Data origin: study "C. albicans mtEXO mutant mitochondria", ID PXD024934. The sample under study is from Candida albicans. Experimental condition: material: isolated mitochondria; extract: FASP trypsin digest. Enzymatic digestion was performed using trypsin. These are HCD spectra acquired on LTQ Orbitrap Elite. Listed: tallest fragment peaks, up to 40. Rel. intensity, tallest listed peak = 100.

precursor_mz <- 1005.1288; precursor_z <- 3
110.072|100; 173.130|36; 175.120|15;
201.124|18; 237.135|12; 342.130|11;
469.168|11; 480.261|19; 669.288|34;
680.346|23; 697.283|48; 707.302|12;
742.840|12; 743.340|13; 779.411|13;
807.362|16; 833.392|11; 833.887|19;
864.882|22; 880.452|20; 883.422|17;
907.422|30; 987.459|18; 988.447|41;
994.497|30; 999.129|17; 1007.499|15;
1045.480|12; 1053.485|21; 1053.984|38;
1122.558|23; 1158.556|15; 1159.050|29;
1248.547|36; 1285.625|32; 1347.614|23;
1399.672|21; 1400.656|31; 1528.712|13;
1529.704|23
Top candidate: TVEDDHPIPEDVHEN[+0.9840]YQNTVAEFASR
Reliability: 70%
Competing matches: TVEDDHPIPEDVHENYQNTVAEFASR as its M+1 isotope (25%)
Matched peaks, assuming the first: 110.072: imm. H; 173.130: a(2); 175.120: y(1); 201.124: b(2); 237.135: internal-VH; 342.130: internal-PED; 480.261: y(4); 669.288: a(6); 680.346: y(6); 697.283: b(6); 707.302: internal-PEDVHE; 742.840: b(13)++; 743.340: b(13)++ iso1; 779.411: y(7); 807.362: b(14)++; 833.887: y(14)++; 864.882: b(15)++; 880.452: y(8); 883.422: y(15)++; 907.422: b(8); 994.497: y(9); 999.129: precursor-H2O+++; 1053.984: y(18)++; 1122.558: y(10); 1159.050: y(20)++; 1248.547: b(11); 1285.625: y(11); 1347.614: b(12); 1400.656: y(12); 1529.704: y(13)